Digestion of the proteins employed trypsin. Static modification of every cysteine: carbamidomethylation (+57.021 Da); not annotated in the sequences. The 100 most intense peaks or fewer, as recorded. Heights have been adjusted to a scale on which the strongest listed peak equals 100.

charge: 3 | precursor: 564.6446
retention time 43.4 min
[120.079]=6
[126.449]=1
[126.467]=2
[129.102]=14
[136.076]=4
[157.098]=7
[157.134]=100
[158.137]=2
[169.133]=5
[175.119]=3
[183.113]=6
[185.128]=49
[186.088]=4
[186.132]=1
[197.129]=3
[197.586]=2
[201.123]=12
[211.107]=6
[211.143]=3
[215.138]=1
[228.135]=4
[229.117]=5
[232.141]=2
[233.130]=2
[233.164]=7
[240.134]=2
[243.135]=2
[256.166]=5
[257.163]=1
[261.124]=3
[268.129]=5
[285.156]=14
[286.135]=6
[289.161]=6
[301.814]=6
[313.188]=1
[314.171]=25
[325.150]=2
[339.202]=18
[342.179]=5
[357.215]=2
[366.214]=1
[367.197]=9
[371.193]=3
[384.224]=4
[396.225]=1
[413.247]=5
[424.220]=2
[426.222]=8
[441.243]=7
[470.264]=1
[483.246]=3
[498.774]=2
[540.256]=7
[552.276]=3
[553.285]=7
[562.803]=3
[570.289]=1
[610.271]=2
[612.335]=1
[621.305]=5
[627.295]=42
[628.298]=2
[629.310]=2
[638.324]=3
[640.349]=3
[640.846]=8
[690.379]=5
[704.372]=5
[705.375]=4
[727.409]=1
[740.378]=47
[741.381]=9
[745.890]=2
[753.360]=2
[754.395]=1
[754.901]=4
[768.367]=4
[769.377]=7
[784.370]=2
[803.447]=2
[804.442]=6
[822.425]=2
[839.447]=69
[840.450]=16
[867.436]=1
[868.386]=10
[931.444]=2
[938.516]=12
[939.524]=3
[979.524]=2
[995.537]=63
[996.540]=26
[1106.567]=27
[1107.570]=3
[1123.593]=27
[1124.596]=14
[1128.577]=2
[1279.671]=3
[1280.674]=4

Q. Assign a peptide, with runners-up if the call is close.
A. AIEVGVQGVVLSNHGGR
Estimated probability: 0.99

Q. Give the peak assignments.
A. int(VG-CO) at 129.102; int(VG) at 157.098; a(2) at 157.134; a(2) iso1 at 158.137; y(1) at 175.119; int(LS-H2O) at 183.113; b(2) at 185.128; int(QG) at 186.088; b(2) iso1 at 186.132; int(LS) at 201.123; int(EV-H2O) at 211.107; int(IE-CO) at 215.138; int(VQ) at 228.135; int(EV) at 229.117; y(2) at 232.141; int(IE) at 243.135; int(VGV) at 256.166; int(GVQ) at 285.156; y(3) at 289.161; b(3) at 314.171; int(GVQG) at 342.179; int(VGVQ) at 384.224; y(4) at 426.222; b(5) at 470.264; y(6)-NH3 at 610.271; y(6) at 627.295; y(6) iso1 at 628.298; y(13) 2+ at 640.349; y(7) at 740.378; y(7) iso1 at 741.381; y(15)-NH3 2+ at 745.890; y(8)-NH3 at 822.425; y(8) at 839.447; y(8) iso1 at 840.450; y(9) at 938.516; y(9) iso1 at 939.524; y(10) at 995.537; y(10) iso1 at 996.540; y(11)-NH3 at 1106.567; y(11)-NH3 iso1 at 1107.570; y(11) at 1123.593; y(11) iso1 at 1124.596; y(13) at 1279.671; y(13) iso1 at 1280.674